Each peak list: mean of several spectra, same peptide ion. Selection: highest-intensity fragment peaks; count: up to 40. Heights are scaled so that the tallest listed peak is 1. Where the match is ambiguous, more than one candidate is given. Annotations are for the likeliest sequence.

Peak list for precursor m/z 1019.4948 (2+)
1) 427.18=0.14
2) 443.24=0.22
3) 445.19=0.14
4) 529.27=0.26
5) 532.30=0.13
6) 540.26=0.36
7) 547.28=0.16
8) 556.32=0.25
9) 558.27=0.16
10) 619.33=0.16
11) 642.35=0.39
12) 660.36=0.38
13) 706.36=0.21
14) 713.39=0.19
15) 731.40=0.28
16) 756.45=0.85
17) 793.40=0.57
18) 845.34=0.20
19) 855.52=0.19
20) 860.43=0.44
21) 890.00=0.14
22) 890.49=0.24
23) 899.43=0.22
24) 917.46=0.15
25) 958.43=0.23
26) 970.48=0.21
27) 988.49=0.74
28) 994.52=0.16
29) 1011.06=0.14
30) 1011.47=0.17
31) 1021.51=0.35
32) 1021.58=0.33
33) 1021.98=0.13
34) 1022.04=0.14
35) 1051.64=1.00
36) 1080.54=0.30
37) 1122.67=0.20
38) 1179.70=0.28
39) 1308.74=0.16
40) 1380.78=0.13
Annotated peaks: y(6) = 532.30; y(7) +S = 619.33; y(8) +S = 706.36; y(9) +S = 793.40; y(12) +SSI = 1080.54; b(4) = 445.19; b(5) +I = 558.27; b(8) +GDD = 845.34; b(9) +I = 958.43; b(4)-H2O = 427.18; b(5)-H2O = 540.26
Best candidate: EIDSIGDDISSISSSIGGSAK
Est. probability: 0.90
Modified residues: none; Elemental formula: C83H140N22O37; Theoretical neutral mass: 2036.9750 Da; Intensity explained: 23%; Cleavages seen: 8 of 20

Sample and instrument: Species of origin: Zea mays. Spectra were acquired by CID fragmentation.